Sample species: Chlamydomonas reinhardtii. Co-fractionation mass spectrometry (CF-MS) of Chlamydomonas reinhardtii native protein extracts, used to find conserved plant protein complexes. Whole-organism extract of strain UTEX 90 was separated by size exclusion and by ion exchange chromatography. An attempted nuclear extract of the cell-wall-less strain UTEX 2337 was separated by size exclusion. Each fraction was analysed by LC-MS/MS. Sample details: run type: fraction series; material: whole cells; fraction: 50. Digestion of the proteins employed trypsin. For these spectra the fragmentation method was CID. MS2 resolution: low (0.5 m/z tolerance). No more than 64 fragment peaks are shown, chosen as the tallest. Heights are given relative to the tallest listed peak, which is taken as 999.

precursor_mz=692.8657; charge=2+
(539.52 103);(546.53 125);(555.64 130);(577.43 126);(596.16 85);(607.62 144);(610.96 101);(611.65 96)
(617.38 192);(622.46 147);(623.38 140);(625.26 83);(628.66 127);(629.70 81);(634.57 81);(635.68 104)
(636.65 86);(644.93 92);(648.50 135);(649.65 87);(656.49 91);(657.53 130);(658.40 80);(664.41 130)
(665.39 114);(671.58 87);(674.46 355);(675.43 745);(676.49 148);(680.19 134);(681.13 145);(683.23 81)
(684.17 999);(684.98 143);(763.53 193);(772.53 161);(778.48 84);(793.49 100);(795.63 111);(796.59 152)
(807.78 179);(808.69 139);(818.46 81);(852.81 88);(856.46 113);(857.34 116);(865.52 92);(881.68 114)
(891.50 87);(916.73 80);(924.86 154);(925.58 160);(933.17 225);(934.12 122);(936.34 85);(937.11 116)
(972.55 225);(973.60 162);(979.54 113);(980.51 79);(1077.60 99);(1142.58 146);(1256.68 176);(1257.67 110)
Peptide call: KNYWADIAYLK - 0.99
Formula: C67H97N15O17 | Error: -1.3 ppm | Matched intensity: 20% | Bond coverage: 6 of 10 | Observed mass: 1383.717 Da
Matched peaks:
793.49  y7
979.54  y8
1142.58  y9
1256.68  y10
778.48  b6
891.50  b7
684.17  p-H2O 2+
980.51  y8 13C
1257.67  y10 13C